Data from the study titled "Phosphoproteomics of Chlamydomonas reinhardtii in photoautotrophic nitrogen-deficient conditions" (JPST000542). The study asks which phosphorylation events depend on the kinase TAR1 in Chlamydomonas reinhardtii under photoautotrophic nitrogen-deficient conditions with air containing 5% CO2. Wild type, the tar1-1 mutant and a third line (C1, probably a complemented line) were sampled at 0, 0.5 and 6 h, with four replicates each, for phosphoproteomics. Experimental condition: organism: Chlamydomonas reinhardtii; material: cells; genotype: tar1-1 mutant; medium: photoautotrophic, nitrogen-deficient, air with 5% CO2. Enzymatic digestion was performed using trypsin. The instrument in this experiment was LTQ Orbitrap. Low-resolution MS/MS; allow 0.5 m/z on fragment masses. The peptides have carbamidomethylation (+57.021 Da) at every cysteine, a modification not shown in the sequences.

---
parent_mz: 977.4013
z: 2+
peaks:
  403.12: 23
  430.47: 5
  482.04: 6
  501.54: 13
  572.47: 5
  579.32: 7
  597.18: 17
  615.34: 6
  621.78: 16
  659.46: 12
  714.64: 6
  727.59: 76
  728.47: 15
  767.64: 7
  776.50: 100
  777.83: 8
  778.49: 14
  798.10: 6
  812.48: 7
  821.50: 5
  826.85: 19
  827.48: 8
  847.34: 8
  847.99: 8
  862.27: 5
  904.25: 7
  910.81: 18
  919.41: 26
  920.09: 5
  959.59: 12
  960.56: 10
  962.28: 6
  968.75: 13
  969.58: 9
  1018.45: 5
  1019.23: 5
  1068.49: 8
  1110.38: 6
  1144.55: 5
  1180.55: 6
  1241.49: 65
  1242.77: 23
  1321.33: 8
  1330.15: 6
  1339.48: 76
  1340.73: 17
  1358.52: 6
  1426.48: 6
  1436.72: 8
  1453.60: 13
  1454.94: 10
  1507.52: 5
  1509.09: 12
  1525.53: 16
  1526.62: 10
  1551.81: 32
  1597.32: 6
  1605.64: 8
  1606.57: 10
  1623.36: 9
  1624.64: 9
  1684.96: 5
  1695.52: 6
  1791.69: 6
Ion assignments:
430.47 → y4
501.54 → y5
572.47 → y6
659.46 → y7
1018.45 → y10
1242.77 → y12
1339.48 → y13
1454.94 → y14
1551.81 → y15
776.50 → y15++
826.85 → y16++
920.09 → y18++
403.12 → b4
615.34 → b6
1180.55 → b11
1453.60 → b14
1144.55 → y12-H3PO4
1241.49 → y13-H3PO4
1436.72 → y14-H2O
727.59 → y15-H3PO4++
767.64 → y15-H2O++
597.18 → b6-H2O
1426.48 → b15-H3PO4
1525.53 → b16-H3PO4
1605.64 → b16-H2O
621.78 → y12++ or y13-H3PO4++
968.75 → p-H2O++
1526.62 → b16-H3PO4 isotope
Candidate: DGETPDPGS[Phospho]DEDSAAVALK (firm, 99%)
Mods: phosphorylation on S9; Elemental formula: C76H121N20O38P; Intensity explained: 65%; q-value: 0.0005